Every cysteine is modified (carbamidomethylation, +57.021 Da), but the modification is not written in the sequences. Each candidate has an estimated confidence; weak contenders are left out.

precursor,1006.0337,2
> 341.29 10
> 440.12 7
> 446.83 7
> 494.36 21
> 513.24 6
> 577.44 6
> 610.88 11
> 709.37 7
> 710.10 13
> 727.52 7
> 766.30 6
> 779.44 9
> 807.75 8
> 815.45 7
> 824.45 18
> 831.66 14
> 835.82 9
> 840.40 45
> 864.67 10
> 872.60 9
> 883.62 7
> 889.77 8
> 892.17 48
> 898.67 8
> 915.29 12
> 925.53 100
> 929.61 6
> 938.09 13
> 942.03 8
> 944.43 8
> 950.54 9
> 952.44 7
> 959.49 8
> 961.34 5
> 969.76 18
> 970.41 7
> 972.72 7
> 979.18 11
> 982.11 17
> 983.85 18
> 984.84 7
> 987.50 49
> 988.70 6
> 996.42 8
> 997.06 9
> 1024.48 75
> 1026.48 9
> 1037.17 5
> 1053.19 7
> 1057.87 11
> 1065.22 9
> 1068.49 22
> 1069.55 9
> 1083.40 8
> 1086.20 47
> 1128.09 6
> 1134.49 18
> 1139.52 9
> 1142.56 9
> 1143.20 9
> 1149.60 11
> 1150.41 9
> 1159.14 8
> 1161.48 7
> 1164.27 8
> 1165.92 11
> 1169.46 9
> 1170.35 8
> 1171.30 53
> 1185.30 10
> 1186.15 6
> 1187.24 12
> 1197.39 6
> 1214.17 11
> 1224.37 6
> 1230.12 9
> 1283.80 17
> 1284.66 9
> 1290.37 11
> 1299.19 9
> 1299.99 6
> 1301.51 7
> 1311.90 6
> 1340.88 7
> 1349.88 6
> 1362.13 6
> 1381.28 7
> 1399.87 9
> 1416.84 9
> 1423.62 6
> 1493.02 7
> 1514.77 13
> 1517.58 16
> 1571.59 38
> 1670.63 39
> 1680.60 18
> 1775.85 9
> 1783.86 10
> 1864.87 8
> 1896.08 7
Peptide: VQIVGDDLFVTNTDYLAK (confidence 99%)
Modified residues: none
Calculated monoisotopic mass: 2010.0310 Da
Precursor error: +10.9 ppm
Matched intensity: 54%
Cleavages seen: 12 of 17
Residues the ladder does not order: V1-Q2, D6-L8, T13-D14, L16-A17
Ion assignments: b3 (341.29) | b4 (440.12) | y4 (494.36) | b7-H2O (709.37) | y6 or b7-NH3 (710.10) | y7 (824.45) | y15^2+ (835.82) | b8 (840.40) | y16^2+ (892.17) | y8 (925.53) | a9 (959.49) | b9-NH3 (970.41) | b9 (987.50) | b9 13C (988.70) | parent-H2O^2+ (997.06) | y9 (1024.48) | b10-H2O (1068.49) | b10-H2O 13C (1069.55) | b10 (1086.20) | b11-H2O (1169.46) | y10 (1171.30) | b12 (1301.51) | y13 (1514.77) | b14 (1517.58) | y14 (1571.59) | y15 (1670.63) | b15 (1680.60) | b16-H2O (1775.85) | y16 (1783.86) | b17 (1864.87)

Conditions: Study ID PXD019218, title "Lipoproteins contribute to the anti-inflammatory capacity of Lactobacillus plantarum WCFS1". In terms of species, the sample is from Lactiplantibacillus plantarum WCFS1. The sample: strain: WCFS1; material: culture supernatant proteins; medium: chemically defined medium; extract: TCA precipitation, SDS-PAGE gel slices; genotype: lgt deletion mutant; fraction: gel slice 5. For digestion, trypsin was used. Instrument = LTQ Orbitrap; fragmentation = CID. Fragment masses are of low resolution, good to about 0.5 m/z.